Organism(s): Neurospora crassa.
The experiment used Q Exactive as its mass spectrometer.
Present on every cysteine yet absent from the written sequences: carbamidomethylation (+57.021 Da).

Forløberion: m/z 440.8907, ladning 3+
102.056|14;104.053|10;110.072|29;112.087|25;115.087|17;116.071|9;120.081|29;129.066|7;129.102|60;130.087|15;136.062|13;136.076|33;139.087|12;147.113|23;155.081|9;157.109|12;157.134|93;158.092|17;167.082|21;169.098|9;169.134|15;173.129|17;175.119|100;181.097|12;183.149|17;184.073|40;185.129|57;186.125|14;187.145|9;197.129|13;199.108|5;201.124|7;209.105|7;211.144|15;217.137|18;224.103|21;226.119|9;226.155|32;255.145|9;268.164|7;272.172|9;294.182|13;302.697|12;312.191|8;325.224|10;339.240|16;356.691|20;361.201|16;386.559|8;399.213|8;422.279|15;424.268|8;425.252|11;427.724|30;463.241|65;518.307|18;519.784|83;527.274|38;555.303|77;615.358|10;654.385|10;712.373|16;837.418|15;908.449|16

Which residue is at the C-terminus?
Arginine, i.e. R.

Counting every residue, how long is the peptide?
A total of 11 residues.

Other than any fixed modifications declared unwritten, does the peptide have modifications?
Yes. The peptide carries the following: phosphorylation on S9.

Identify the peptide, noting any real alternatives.
IALAGNRPS[Phospho]WR, probability 0.99

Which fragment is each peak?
{"175.119": "y(1)+", "157.134": "a(2)+", "519.784": "y(9)-H3PO4++", "555.303": "y(10)-H3PO4++", "463.241": "y(8)-H3PO4++", "185.129": "b(2)+", "527.274": "y(4)-H3PO4+", "427.724": "y(7)-H3PO4++", "112.087": "R-NH3 immonium", "158.092": "y(1)-NH3+", "361.201": "y(2)+", "157.109": "y(1)-H2O+", "181.097": "y(2)++", "399.213": "y(6)-H3PO4++", "129.066": "internal-AG"}